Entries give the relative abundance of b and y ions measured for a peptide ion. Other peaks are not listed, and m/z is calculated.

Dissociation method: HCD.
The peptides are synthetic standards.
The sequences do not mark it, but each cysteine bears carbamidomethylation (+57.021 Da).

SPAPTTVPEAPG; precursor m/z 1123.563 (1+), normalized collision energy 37
173.092 83 y2+
185.092 70 b2+
244.129 66 y3+
256.129 100 b3+
353.182 45 b4+
454.230 16 b5+
470.225 33 y5+
555.277 19 b6+
654.346 13 b7+

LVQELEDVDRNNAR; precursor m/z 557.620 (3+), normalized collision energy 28
213.160 11 b2+
315.675 2 y5++
341.218 3 b3+
422.723 5 y7++
470.261 1 b4+
480.236 7 y8++
544.758 12 y9++
601.300 17 y10++
630.343 2 y5+
665.821 32 y11++
729.850 100 y12++
779.384 13 y13++

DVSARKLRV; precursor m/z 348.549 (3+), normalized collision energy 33
215.103 3 b2+
274.187 2 y2+
371.756 7 y6++
387.271 4 y3+
415.272 100 y7++
464.806 5 y8++
515.366 6 y4+

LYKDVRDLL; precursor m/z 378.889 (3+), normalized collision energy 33
132.102 41 y1+
245.186 2 y2+
277.155 10 b2+
388.227 18 b6++
429.756 15 y7++
445.740 40 b7++
511.287 5 y8++
516.314 12 y4+
520.277 5 b4+
615.382 50 y5+
730.409 100 y6+
858.504 17 y7+
890.473 21 b7+

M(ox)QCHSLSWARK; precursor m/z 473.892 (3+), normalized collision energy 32
147.113 4 y1+
276.101 8 b2+
280.669 11 y4++
287.099 10 b4++
303.214 5 y2+
324.185 18 y5++
330.615 17 b5++
374.251 44 y3+
380.727 4 y6++
387.157 2 b6++
424.243 7 y7++
430.673 2 b7++
436.132 6 b3+
492.772 19 y8++
560.330 51 y4+
572.788 34 y9++
573.191 6 b4+
636.817 5 y10++
647.362 100 y5+
660.223 10 b5+
760.446 18 y6+
773.307 2 b6+
847.478 19 y7+
860.339 2 b7+
984.537 3 y8+

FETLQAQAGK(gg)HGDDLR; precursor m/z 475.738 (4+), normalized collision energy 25
175.119 4 y1+
277.118 31 b2+
288.203 42 y2+
356.672 3 y6++
361.516 4 y9+++
378.166 16 b3+
403.230 3 y3+
404.202 3 y10+++
427.881 6 y11+++
470.568 8 y12+++
477.741 6 y7++
491.250 12 b4+
506.252 35 y8++
508.262 17 y13+++
518.257 2 y4+
541.771 100 y9++
541.945 24 y14+++
575.278 11 y5+
584.959 5 y15+++
605.800 25 y10++
619.309 17 b5+
641.318 72 y11++
690.346 6 b6+
705.348 38 y12++
712.337 10 y6+
761.890 5 y13++
818.404 3 b7+
1011.497 1 y8+
1082.534 2 y9+

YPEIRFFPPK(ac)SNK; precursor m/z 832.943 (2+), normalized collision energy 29
147.113 21 y1+
261.123 7 b2+
261.156 28 y2+
348.188 42 y3+
390.166 9 b3+
615.346 23 y5+
638.364 41 y10++
659.351 20 b5+
712.399 100 y6+
751.412 33 y12++
953.488 90 b7+
1050.541 20 b8+
1147.594 6 b9+
1317.699 30 b10+
1404.763 8 y11+